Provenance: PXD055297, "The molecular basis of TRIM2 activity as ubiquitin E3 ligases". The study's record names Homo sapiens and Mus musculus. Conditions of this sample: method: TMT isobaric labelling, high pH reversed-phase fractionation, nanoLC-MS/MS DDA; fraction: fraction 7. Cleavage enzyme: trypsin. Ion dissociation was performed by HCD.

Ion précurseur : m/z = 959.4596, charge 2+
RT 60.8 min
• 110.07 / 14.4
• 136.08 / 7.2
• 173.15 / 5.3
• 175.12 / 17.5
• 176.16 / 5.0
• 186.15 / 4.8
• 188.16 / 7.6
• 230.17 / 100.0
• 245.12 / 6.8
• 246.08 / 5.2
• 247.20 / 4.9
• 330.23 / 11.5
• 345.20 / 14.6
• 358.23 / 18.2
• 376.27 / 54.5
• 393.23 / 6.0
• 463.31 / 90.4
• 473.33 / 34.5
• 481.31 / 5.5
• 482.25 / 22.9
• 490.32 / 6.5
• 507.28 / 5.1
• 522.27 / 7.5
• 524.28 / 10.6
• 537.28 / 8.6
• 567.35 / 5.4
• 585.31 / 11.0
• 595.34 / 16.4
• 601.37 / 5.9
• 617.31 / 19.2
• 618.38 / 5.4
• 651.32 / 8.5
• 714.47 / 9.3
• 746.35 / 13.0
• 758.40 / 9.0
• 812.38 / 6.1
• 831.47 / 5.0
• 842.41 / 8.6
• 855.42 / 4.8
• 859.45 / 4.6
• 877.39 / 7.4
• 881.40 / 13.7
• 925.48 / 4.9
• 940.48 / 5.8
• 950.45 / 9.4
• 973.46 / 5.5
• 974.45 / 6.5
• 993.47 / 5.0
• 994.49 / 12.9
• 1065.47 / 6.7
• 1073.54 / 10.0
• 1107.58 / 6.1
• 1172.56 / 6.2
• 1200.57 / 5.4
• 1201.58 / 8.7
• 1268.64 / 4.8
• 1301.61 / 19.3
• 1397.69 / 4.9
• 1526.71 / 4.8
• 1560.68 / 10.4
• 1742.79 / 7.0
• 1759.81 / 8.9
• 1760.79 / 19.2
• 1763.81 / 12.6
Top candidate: (tmt)-QSGDEMTSLSEYVSR
Est. probability: 99%
Also possible: nothing close
Mods: a TMT 6/10/11-plex tag on the N-terminus; Molecular formula: C76[13C]4H129N20[15N]O31S; Explained intensity: 33%; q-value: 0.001; Neutral mass: 1916.905 Da
Peak annotations: y(1) (175.12), y(4) (524.28), y(8) (940.48), y(10) (1172.56), y(11) (1301.61), y(14) (1560.68), b(1) (358.23), b(4) (617.31), b(5) (746.35), b(6) (877.39), b(8) (1065.47), y(2)-NH3 (245.12), a(1) (330.23), precursor-H2O^2 (950.45), imm Y (136.08), whole tag (230.17)